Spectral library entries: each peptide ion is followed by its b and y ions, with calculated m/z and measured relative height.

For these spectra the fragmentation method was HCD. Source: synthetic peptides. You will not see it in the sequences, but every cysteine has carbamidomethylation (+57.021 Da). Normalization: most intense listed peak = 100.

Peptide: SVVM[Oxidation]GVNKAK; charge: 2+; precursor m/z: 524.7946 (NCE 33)
Mz=147.1128, int=68, assignment=y(1) / Mz=187.1077, int=95, assignment=b(2) / Mz=218.1499, int=15, assignment=y(2) / Mz=286.1761, int=30, assignment=b(3) / Mz=346.2449, int=6, assignment=y(3) / Mz=382.2102, int=33, assignment=y(7)(2+) / Mz=431.7444, int=100, assignment=y(8)(2+) / Mz=433.2115, int=6, assignment=b(4)
Mz=460.2878, int=19, assignment=y(4) / Mz=481.2786, int=14, assignment=y(9)(2+) / Mz=559.3562, int=5, assignment=y(5) / Mz=616.3777, int=89, assignment=y(6) / Mz=763.4131, int=82, assignment=y(7) / Mz=862.4815, int=68, assignment=y(8) / Mz=902.4764, int=12, assignment=b(9)

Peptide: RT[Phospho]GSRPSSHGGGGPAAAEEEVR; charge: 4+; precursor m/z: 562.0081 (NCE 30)
Mz=175.1190, int=8, assignment=y(1) / Mz=274.1874, int=10, assignment=y(2) / Mz=319.6422, int=1, assignment=b(5)(2+) / Mz=338.1224, int=2, assignment=b(2) / Mz=366.6798, int=2, assignment=y(6)(2+) / Mz=368.4962, int=1, assignment=b(10)(3+) / Mz=387.5034, int=1, assignment=b(11)(3+) / Mz=402.1983, int=1, assignment=y(7)(2+)
Mz=403.2299, int=8, assignment=y(3) / Mz=406.5106, int=3, assignment=b(12)(3+) / Mz=425.5177, int=45, assignment=b(13)(3+) / Mz=457.8686, int=11, assignment=b(14)(3+) / Mz=481.5477, int=45, assignment=b(15)(3+) / Mz=486.2433, int=7, assignment=y(9)(2+) / Mz=505.2267, int=15, assignment=b(16)(3+) / Mz=523.7300, int=2, assignment=b(9)(2+)
Mz=528.9058, int=2, assignment=b(17)(3+) / Mz=532.2725, int=27, assignment=y(4) / Mz=571.9199, int=1, assignment=b(18)(3+) / Mz=580.7515, int=2, assignment=b(11)(2+) / Mz=609.2622, int=3, assignment=b(12)(2+) / Mz=637.7729, int=100, assignment=b(13)(2+) / Mz=638.2770, int=60, assignment=b(5) / Mz=661.3151, int=39, assignment=y(5)
Mz=721.8179, int=28, assignment=b(15)(2+) / Mz=732.3522, int=44, assignment=y(6) / Mz=757.3364, int=16, assignment=b(16)(2+) / Mz=792.8550, int=6, assignment=b(17)(2+) / Mz=803.3893, int=30, assignment=y(7) / Mz=804.3741, int=12, assignment=y(17)(2+) / Mz=857.3763, int=1, assignment=b(18)(2+) / Mz=874.4265, int=13, assignment=y(8)

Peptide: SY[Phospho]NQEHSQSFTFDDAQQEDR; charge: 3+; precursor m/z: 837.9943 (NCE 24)
Mz=175.1190, int=6, assignment=y(1) / Mz=290.1459, int=20, assignment=y(2) / Mz=331.0690, int=18, assignment=b(2) / Mz=419.1885, int=18, assignment=y(3) / Mz=527.6849, int=19, assignment=b(8)(2+) / Mz=547.2471, int=41, assignment=y(4) / Mz=571.2009, int=18, assignment=b(9)(2+) / Mz=612.7600, int=18, assignment=y(10)(2+)
Mz=644.7352, int=16, assignment=b(10)(2+) / Mz=675.3057, int=34, assignment=y(5) / Mz=695.2590, int=49, assignment=b(11)(2+) / Mz=746.3428, int=28, assignment=y(6) / Mz=768.7932, int=7, assignment=b(12)(2+) / Mz=826.3066, int=45, assignment=b(13)(2+) / Mz=839.2720, int=6, assignment=b(6) / Mz=861.3697, int=50, assignment=y(7)
Mz=883.8201, int=22, assignment=b(14)(2+) / Mz=919.3387, int=10, assignment=b(15)(2+) / Mz=976.3967, int=100, assignment=y(8) / Mz=983.3680, int=5, assignment=b(16)(2+) / Mz=1047.3972, int=5, assignment=b(17)(2+) / Mz=1054.3625, int=19, assignment=b(8) / Mz=1091.4570, int=19, assignment=y(18)(2+) / Mz=1123.4651, int=78, assignment=y(9)
Mz=1141.3947, int=15, assignment=b(9) / Mz=1169.4320, int=5, assignment=b(19)(2+) / Mz=1224.5127, int=54, assignment=y(10) / Mz=1288.4630, int=14, assignment=b(10)

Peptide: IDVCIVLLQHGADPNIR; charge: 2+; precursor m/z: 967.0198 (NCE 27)
Mz=175.1190, int=6, assignment=y(1) / Mz=488.2173, int=11, assignment=b(4) / Mz=499.2987, int=100, assignment=y(4) / Mz=601.3014, int=11, assignment=b(5) / Mz=614.3256, int=6, assignment=y(5) / Mz=617.3386, int=3, assignment=y(11)(2+) / Mz=666.8727, int=6, assignment=y(12)(2+) / Mz=685.3628, int=3, assignment=y(6)
Mz=700.3698, int=19, assignment=b(6) / Mz=723.4148, int=3, assignment=y(13)(2+) / Mz=742.3842, int=22, assignment=y(7) / Mz=803.4301, int=8, assignment=y(14)(2+) / Mz=813.4539, int=11, assignment=b(7) / Mz=852.9644, int=19, assignment=y(15)(2+) / Mz=879.4431, int=28, assignment=y(8) / Mz=926.5380, int=6, assignment=b(8)
Mz=1007.5017, int=28, assignment=y(9) / Mz=1054.5966, int=3, assignment=b(9) / Mz=1120.5858, int=22, assignment=y(10) / Mz=1191.6554, int=6, assignment=b(10) / Mz=1233.6698, int=19, assignment=y(11) / Mz=1332.7383, int=17, assignment=y(12) / Mz=1434.7410, int=39, assignment=b(13) / Mz=1445.8223, int=3, assignment=y(13)

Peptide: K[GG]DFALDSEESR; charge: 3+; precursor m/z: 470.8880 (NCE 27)
Mz=175.1190, int=9, assignment=y(1) / Mz=262.1510, int=25, assignment=y(2) / Mz=288.6425, int=2, assignment=b(4)(2+) / Mz=304.1377, int=10, assignment=y(5)(2+) / Mz=345.1845, int=1, assignment=b(5)(2+) / Mz=358.1721, int=16, assignment=b(2) / Mz=361.6512, int=3, assignment=y(6)(2+) / Mz=391.1936, int=58, assignment=y(3)
Mz=402.6980, int=2, assignment=b(6)(2+) / Mz=418.1932, int=2, assignment=y(7)(2+) / Mz=446.2140, int=5, assignment=b(7)(2+) / Mz=505.2405, int=27, assignment=b(3) / Mz=520.2361, int=37, assignment=y(4) / Mz=576.2776, int=100, assignment=b(4) / Mz=607.2682, int=66, assignment=y(5) / Mz=689.3617, int=25, assignment=b(5)
Mz=722.2952, int=71, assignment=y(6) / Mz=804.3887, int=14, assignment=b(6) / Mz=835.3792, int=10, assignment=y(7) / Mz=891.4207, int=3, assignment=b(7) / Mz=906.4163, int=1, assignment=y(8)

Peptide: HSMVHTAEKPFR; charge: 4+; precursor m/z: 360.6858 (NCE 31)
Mz=175.1190, int=38, assignment=y(1) / Mz=210.1237, int=34, assignment=y(3)(2+) / Mz=225.0982, int=19, assignment=b(2) / Mz=274.1712, int=2, assignment=y(4)(2+) / Mz=296.6367, int=20, assignment=b(5)(2+) / Mz=322.1874, int=51, assignment=y(2) / Mz=347.1605, int=13, assignment=b(6)(2+) / Mz=356.1387, int=15, assignment=b(3)
Mz=374.2110, int=4, assignment=y(6)(2+) / Mz=382.6790, int=6, assignment=b(7)(2+) / Mz=419.2401, int=100, assignment=y(3) / Mz=424.7349, int=7, assignment=y(7)(2+) / Mz=447.2003, int=4, assignment=b(8)(2+) / Mz=455.2071, int=27, assignment=b(4) / Mz=493.2643, int=6, assignment=y(8)(2+) / Mz=542.7985, int=2, assignment=y(9)(2+)
Mz=547.3351, int=12, assignment=y(4) / Mz=592.2661, int=3, assignment=b(5) / Mz=676.3777, int=10, assignment=y(5) / Mz=747.4148, int=5, assignment=y(6) / Mz=848.4625, int=5, assignment=y(7)

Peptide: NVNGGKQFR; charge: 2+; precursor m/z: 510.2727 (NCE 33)
Mz=175.1190, int=15, assignment=y(1) / Mz=214.1186, int=22, assignment=b(2) / Mz=322.1874, int=4, assignment=y(2) / Mz=346.6956, int=5, assignment=y(6)(2+) / Mz=403.7170, int=25, assignment=y(7)(2+) / Mz=450.2459, int=14, assignment=y(3) / Mz=453.2512, int=9, assignment=y(8)(2+) / Mz=578.3409, int=3, assignment=y(4)
Mz=635.3624, int=7, assignment=y(5) / Mz=692.3839, int=31, assignment=y(6) / Mz=806.4268, int=100, assignment=y(7)

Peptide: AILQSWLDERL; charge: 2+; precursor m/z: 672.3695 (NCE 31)
Mz=132.1019, int=58, assignment=y(1) / Mz=185.1284, int=62, assignment=b(2) / Mz=288.2030, int=10, assignment=y(2) / Mz=298.2125, int=34, assignment=b(3) / Mz=417.2456, int=38, assignment=y(3) / Mz=426.2711, int=7, assignment=b(4) / Mz=513.3031, int=4, assignment=b(5) / Mz=523.7669, int=3, assignment=y(8)(2+)
Mz=532.2725, int=30, assignment=y(4) / Mz=580.3090, int=3, assignment=y(9)(2+) / Mz=645.3566, int=31, assignment=y(5) / Mz=831.4359, int=41, assignment=y(6) / Mz=918.4680, int=100, assignment=y(7) / Mz=1046.5265, int=40, assignment=y(8) / Mz=1159.6106, int=36, assignment=y(9)

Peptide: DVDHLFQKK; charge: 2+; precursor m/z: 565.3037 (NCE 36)
Mz=147.1128, int=54, assignment=y(1) / Mz=215.1026, int=22, assignment=b(2) / Mz=275.2078, int=42, assignment=y(2) / Mz=330.1296, int=5, assignment=b(3) / Mz=400.7425, int=46, assignment=y(6)(2+) / Mz=403.2664, int=11, assignment=y(3) / Mz=458.2560, int=27, assignment=y(7)(2+) / Mz=467.1885, int=100, assignment=b(4)
Mz=507.7902, int=9, assignment=y(8)(2+) / Mz=550.3348, int=51, assignment=y(4) / Mz=580.2725, int=79, assignment=b(5) / Mz=663.4188, int=45, assignment=y(5) / Mz=727.3409, int=37, assignment=b(6) / Mz=800.4777, int=24, assignment=y(6) / Mz=855.3995, int=18, assignment=b(7) / Mz=915.5047, int=27, assignment=y(7)
Mz=983.4945, int=5, assignment=b(8)

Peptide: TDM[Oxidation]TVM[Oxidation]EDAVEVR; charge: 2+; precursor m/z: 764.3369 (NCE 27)
Mz=175.1190, int=16, assignment=y(1) / Mz=217.0819, int=6, assignment=b(2) / Mz=274.1874, int=24, assignment=y(2) / Mz=364.1173, int=24, assignment=b(3) / Mz=403.2299, int=39, assignment=y(3) / Mz=465.1650, int=21, assignment=b(4) / Mz=482.7238, int=3, assignment=y(8)(2+) / Mz=502.2984, int=12, assignment=y(4)
Mz=532.2581, int=4, assignment=y(9)(2+) / Mz=564.2334, int=12, assignment=b(5) / Mz=573.3355, int=18, assignment=y(5) / Mz=582.7819, int=2, assignment=y(10)(2+) / Mz=656.2996, int=31, assignment=y(11)(2+) / Mz=688.3624, int=23, assignment=y(6) / Mz=711.2688, int=5, assignment=b(6) / Mz=713.8130, int=3, assignment=y(12)(2+)
Mz=817.4050, int=35, assignment=y(7) / Mz=840.3114, int=2, assignment=b(7) / Mz=955.3383, int=3, assignment=b(8) / Mz=964.4404, int=100, assignment=y(8) / Mz=1026.3755, int=4, assignment=b(9) / Mz=1063.5088, int=34, assignment=y(9) / Mz=1125.4438, int=4, assignment=b(10) / Mz=1164.5565, int=30, assignment=y(10)
Mz=1254.4865, int=2, assignment=b(11) / Mz=1311.5919, int=2, assignment=y(11)